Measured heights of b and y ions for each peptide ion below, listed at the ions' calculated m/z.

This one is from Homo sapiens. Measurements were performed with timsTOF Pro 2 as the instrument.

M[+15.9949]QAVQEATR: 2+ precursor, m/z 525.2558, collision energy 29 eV
604.305 <100>[y5+] 347.138 <76>[b3+]
703.373 <70>[y6+] 276.101 <69>[b2+]
774.410 <54>[y7+] 476.246 <45>[y4+]
703.308 <43>[b6+] 875.393 <36>[b8+]
347.204 <35>[y3+] 774.345 <33>[b7+]
902.469 <24>[y8+] 446.207 <15>[b4+]

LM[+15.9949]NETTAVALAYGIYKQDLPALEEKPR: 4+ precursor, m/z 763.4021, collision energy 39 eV
850.473 <100>[y14++] 470.267 <83>[y8++]
1173.147 <82>[y21++] 996.033 <78>[y17++]
529.309 <76>[y4+] 771.436 <72>[y6+]
960.515 <62>[y16++] 1052.575 <61>[y18++]
876.413 <58>[b8+] 1088.094 <55>[y19++]
648.351 <54>[y11++] 605.260 <50>[b5+]
793.930 <49>[y13++] 777.345 <47>[b7+]
1052.610 <47>[y9+] 1294.635 <45>[b12+]
504.212 <45>[b4+] 1295.695 <43>[y11+]
658.352 <41>[y5+] 1056.538 <41>[b19++]
939.526 <38>[y8+] 1274.194 <37>[y23++]
1137.628 <36>[y20++] 1060.534 <34>[b10+]
375.170 <34>[b3+] 842.473 <30>[y7+]
1167.637 <29>[y10+] 947.450 <27>[b9+]
706.308 <25>[b6+] 878.983 <24>[y15++]

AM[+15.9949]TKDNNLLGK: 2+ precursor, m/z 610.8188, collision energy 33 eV
317.218 <100>[y3+] 658.388 <92>[y6+]
901.510 <86>[y8+] 1002.558 <76>[y9+]
1017.503 <68>[b9+] 904.419 <63>[b8+]
1074.525 <51>[b10+] 791.335 <49>[b7+]
773.415 <32>[y7+]

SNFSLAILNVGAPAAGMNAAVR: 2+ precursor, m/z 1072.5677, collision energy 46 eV
957.493 <100>[y10+] 1085.552 <69>[y12+]
436.183 <68>[b4+] 960.515 <65>[b9+]
718.366 <63>[y7+] 1483.790 <58>[b16+]
1059.583 <58>[b10+] 345.224 <55>[y3+]
1187.642 <48>[b12+] 349.151 <48>[b3+]
1524.832 <47>[y16+] 1028.531 <46>[y11+]
620.304 <45>[b6+] 1284.695 <43>[b13+]
789.404 <41>[y8+] 549.267 <37>[b5+]
733.388 <31>[b7+] 1184.620 <31>[y13+]
846.472 <25>[b8+] 1298.663 <25>[y14+]
1116.605 <20>[b11+] 1411.747 <20>[y15+]

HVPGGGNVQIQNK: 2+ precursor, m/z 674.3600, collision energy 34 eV
1111.585 <100>[y11+] 237.135 <93>[b2+]
619.295 <81>[b7+] 502.298 <79>[y4+]
1014.533 <65>[y10+] 846.422 <48>[b9+]
1087.564 <35>[b11+]

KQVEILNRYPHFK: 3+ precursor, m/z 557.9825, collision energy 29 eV
658.859 <100>[y10++] 689.883 <90>[b11++]
772.423 <82>[y12++] 708.393 <69>[y11++]
528.293 <64>[y4+] 1187.668 <58>[y9+]
961.500 <51>[y7+] 1144.647 <45>[b9+]
1074.584 <41>[y8+]

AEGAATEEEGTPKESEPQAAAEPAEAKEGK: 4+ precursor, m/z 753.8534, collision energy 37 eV
698.857 <100>[y14++] 329.146 <89>[b4+]
829.441 <86>[y8+] 700.812 <79>[b14++]
1307.112 <75>[y25++] 550.783 <74>[y11++]
650.331 <70>[y13++] 732.389 <65>[y7+]
479.746 <63>[y9++] 958.484 <60>[y9+]
1034.513 <54>[y20++] 1029.521 <45>[y10+]
1100.558 <41>[y11+] 1171.595 <36>[y12+]
415.224 <15>[y8++] 921.405 <12>[b18++]

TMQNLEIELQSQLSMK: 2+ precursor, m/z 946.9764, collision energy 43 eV
1072.534 <100>[b9+] 588.281 <96>[b5+]
475.197 <90>[b4+] 830.408 <81>[b7+]
361.154 <75>[b3+] 693.360 <63>[y6+]
1063.545 <62>[y9+] 934.503 <61>[y8+]
365.185 <56>[y3+] 821.419 <56>[y7+]
959.450 <55>[b8+] 717.324 <53>[b6+]
1176.629 <50>[y10+] 1305.672 <37>[y11+]
1528.768 <37>[b13+] 478.269 <35>[y4+]
606.328 <30>[y5+] 1532.799 <23>[y13+]
1615.800 <7>[b14+]